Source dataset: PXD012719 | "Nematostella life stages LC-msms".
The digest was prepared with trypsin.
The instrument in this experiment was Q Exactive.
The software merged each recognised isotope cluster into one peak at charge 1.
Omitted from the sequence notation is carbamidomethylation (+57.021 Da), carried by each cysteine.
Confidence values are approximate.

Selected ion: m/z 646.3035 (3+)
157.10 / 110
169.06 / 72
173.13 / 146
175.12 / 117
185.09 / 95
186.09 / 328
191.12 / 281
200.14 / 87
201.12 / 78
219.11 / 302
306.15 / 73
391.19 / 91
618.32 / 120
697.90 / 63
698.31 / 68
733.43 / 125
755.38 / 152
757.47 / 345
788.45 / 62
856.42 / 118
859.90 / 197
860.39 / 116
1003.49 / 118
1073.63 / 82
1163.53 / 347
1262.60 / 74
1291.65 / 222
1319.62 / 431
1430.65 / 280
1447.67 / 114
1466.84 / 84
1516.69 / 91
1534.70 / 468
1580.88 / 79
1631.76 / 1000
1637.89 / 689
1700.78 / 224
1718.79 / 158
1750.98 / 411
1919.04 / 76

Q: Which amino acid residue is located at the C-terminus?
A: Arginine, written R.

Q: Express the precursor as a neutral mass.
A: It is 1935.889 Da, since (m/z − 1.00728) × 3 gives that value.

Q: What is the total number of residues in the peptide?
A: Number of residues: 17.

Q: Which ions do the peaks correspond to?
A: 175.12 [y1+], 391.19 [y3+], 618.32 [y5+], 755.38 [y6+], 856.42 [y7+], 1003.49 [y8+], 1163.53 [y9+], 1262.60 [y10+], 1319.62 [y11+], 1447.67 [y12+], 1534.70 [y13+], 1631.76 [y14+], 1718.79 [y15+], 859.90 [y15++], 219.11 [b2+], 306.15 [b3+], 1430.65 [y12-NH3+], 1516.69 [y13-H2O+], 1700.78 [y15-H2O+], 191.12 [a2+], 157.10 [internal-GV], 173.13 [internal-IS-CO], 185.09 [internal-SP], 186.09 [internal-QG], 201.12 [internal-IS]

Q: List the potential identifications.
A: FASPSQGVCFTHNISER (0.99)

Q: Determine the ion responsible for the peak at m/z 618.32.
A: Peak m/z 618.32 -> y5+: the last 5 residues (NISER), charge 1+.